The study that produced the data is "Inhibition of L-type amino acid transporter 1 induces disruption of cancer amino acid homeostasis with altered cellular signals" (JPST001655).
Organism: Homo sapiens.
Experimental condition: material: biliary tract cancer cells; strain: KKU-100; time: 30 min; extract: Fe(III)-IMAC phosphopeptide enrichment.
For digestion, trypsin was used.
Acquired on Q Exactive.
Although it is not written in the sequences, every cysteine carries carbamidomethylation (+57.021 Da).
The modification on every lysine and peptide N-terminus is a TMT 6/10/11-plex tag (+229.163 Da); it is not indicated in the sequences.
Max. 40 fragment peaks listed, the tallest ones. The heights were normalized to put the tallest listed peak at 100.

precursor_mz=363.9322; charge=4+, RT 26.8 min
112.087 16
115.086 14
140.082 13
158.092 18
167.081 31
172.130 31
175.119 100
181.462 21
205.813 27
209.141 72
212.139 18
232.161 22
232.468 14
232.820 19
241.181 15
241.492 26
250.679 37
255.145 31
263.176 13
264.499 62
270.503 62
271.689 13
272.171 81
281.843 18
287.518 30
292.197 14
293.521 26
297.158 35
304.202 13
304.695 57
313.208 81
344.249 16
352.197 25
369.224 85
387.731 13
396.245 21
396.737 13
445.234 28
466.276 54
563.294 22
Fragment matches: y1 +R (175.119); y2 +P (272.171); y3 +P (369.224); y4 +P (466.276); b2++ +RR (271.689); b2+++ (181.462); y1-NH3 (158.092); y2-NH3 (255.145); y3-NH3 (352.197); b2-NH3++ (263.176); b3-H3PO4++ (313.208); b5-H3PO4++ (445.234); imm. R-NH3 (112.087)
Call: RRT[+79.9663]PS[+79.9663]PPPR - confident, 99%
Modifications: phosphorylation on T3 and phosphorylation on S5; Chemical formula: C53[13C]4H100N19[15N]O20P2; Precursor error: -0.4 ppm; Stretches of unproven order: R1-R2, T3-S5